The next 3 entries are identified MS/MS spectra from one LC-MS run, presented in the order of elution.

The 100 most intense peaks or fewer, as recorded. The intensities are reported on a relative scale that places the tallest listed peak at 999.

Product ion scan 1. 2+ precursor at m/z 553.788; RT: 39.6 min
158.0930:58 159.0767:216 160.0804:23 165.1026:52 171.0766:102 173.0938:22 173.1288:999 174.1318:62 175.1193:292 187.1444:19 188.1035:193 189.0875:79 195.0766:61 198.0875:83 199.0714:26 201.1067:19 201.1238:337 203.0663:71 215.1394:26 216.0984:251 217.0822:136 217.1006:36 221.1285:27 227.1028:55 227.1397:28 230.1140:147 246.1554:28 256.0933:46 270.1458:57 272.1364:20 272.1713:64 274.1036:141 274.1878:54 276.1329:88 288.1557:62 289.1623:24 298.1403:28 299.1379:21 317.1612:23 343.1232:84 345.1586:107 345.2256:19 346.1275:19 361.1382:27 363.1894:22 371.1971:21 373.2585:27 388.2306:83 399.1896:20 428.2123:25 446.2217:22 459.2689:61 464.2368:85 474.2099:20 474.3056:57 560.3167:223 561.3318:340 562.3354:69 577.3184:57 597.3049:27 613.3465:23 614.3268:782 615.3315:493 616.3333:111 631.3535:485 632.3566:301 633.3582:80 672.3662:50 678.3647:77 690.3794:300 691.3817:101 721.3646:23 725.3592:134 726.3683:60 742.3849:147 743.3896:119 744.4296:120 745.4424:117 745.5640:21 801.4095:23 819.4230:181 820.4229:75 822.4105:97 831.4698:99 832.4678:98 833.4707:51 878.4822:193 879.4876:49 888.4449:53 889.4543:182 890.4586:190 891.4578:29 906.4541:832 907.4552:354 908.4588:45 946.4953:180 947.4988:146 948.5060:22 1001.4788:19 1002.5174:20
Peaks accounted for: 158.0930: y1-17; 173.1288: a2; 174.1318: a2+i; 175.1193: y1; 201.1238: b2; 270.1458: b3-18; 274.1878: y2; 288.1557: b3; 289.1623: b3+i; 346.1275: int(SEE); 373.2585: y3; 399.1896: b4-18; 474.3056: y4; 561.3318: y5; 562.3354: y5+i; 672.3662: y6-18; 690.3794: y6; 691.3817: y6+i; 801.4095: y7-18; 819.4230: y7; 820.4229: y7+i; 888.4449: y8-18; 906.4541: y8; 907.4552: y8+i; 908.4588: y8+2i; 1002.5174: y9-17
Top candidate: SLSEESTVVR (firm, 99%)
Formula: C45H79N13O19 | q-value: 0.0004
Probable second peptide in the scan: SADSLATNVAR [z=2] - 159.0767: b2; 246.1554: y2; 274.1036: b3; 345.2256: y3; 361.1382: b4; 459.2689: y4; 560.3167: y5; 631.3535: y6; 831.4698: y8; 946.4953: y9

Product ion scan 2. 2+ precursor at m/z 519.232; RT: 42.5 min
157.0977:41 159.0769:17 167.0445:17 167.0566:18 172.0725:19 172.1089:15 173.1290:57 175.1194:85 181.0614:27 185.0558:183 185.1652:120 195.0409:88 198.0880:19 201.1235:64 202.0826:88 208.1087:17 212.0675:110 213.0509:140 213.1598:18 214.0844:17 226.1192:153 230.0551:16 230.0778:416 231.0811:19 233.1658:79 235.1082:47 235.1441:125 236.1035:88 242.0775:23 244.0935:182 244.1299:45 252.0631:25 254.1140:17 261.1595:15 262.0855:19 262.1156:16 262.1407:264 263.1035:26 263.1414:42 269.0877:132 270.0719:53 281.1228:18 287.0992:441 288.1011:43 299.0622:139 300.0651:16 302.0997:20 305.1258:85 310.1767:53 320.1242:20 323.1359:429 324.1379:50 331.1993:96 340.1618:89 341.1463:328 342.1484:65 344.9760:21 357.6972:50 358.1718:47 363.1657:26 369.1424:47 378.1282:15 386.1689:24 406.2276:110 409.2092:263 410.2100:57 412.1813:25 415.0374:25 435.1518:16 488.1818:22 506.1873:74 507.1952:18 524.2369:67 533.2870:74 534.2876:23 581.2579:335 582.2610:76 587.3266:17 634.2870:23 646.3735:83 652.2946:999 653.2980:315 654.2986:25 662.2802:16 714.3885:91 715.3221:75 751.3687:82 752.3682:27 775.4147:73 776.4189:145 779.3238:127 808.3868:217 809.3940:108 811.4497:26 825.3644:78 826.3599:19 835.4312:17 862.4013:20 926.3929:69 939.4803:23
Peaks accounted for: 157.0977: int(GV); 172.0725: int(NG); 202.0826: a2; 212.0675: b2-18; 213.0509: b2-17; 230.0778: b2; 231.0811: b2+i; 235.1082: int(DF-28); 244.0935: int(AGD); 244.1299: y2-18; 262.1407: y2; 263.1035: int(DF); 263.1414: y2+i; 269.0877: b3-18; 270.0719: b3-17; 287.0992: b3; 288.1011: b3+i; 320.1242: int(GDF); 358.1718: a4; 369.1424: b4-17; 378.1282: int(DFD); 386.1689: b4; 409.2092: y3; 410.2100: y3+i; 435.1518: int(GDFD); 524.2369: y4; 581.2579: y5; 582.2610: y5+i; 634.2870: y6-18; 652.2946: y6; 653.2980: y6+i; 654.2986: y6+2i; 751.3687: y7; 752.3682: y7+i; 808.3868: y8; 809.3940: y8+i
Top candidate: DNGVAGDFDK (firm, 99%)
Formula: C43H64N12O18 | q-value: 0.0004

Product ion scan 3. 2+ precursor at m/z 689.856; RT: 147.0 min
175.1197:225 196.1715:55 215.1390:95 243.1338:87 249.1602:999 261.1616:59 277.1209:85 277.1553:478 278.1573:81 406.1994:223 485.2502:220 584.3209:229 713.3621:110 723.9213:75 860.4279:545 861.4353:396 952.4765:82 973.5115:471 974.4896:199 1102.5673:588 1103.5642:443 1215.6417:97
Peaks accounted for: 175.1197: y1; 215.1390: int(LE-28); 243.1338: int(LE); 249.1602: a2; 261.1616: int(IF); 277.1209: int(FE); 277.1553: b2; 278.1573: b2+i; 406.1994: b3; 485.2502: y3; 584.3209: y4; 713.3621: y5; 860.4279: y6; 861.4353: y6+i; 973.5115: y7; 1102.5673: y8; 1103.5642: y8+i; 1215.6417: y9
Top candidate: YLEIFEVFYR (firm, 99%)
Formula: C69H95N13O17 | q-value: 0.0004

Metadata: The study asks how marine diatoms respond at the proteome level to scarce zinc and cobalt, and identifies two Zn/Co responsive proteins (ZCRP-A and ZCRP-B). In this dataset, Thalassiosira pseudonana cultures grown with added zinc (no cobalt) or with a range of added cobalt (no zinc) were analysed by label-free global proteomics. Sample details: organism: Thalassiosira pseudonana; strain: CCMP1335; material: whole cells; treatment: cobalt added (no zinc); time: log phase; medium: EDTA-buffered trace metal seawater medium. Protease used: trypsin. Mass spectrometer: Q Exactive.